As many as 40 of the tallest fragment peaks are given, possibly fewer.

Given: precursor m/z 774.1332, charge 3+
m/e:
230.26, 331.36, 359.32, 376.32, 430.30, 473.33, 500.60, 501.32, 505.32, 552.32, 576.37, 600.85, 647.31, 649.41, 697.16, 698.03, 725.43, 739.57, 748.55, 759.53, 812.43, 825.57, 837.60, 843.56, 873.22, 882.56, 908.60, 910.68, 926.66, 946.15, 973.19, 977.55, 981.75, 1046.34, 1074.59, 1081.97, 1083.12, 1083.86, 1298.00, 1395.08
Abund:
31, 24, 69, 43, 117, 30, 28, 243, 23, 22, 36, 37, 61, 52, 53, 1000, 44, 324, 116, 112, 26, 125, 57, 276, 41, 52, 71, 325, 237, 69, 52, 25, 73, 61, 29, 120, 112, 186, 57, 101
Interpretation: [TMT6plex]-EAAPVQTPPK[TMT6plex]PVAAEK[TMT6plex] (confidence 0.99)
Theoretical neutral mass: 2319.3771 Da
Error: +0.3 ppm
Share of listed intensity explained: 75%
Backbone bonds with an ion: 12 of 15
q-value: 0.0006
Precursor neutral mass: 2319.378 Da
Stretches of unproven order: P4-V5, P9-K10, P11-V12
Explained peaks: 698.03 = y9^2, 910.68 = y13^2, 739.57 = b10^2, 843.56 = y6, 501.32 = b3, 926.66 = b7, 825.57 = b6, 430.30 = b2, 748.55 = y10^2, 1395.08 = y9, 981.75 = y15^2, 946.15 = y14^2, 647.31 = y4, 837.60 = b12^2, 1298.00 = y8, 376.32 = y1, 873.22 = b13^2, 576.37 = y3, 473.33 = a3, 812.43 = y11^2, 331.36 = a1, 505.32 = y2

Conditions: This one is from Paratrimastix pyriformis. Proteins were digested with trypsin. Instrument: Orbitrap Fusion (fragmentation by CID). Fragment masses are of low resolution, good to about 0.5 m/z.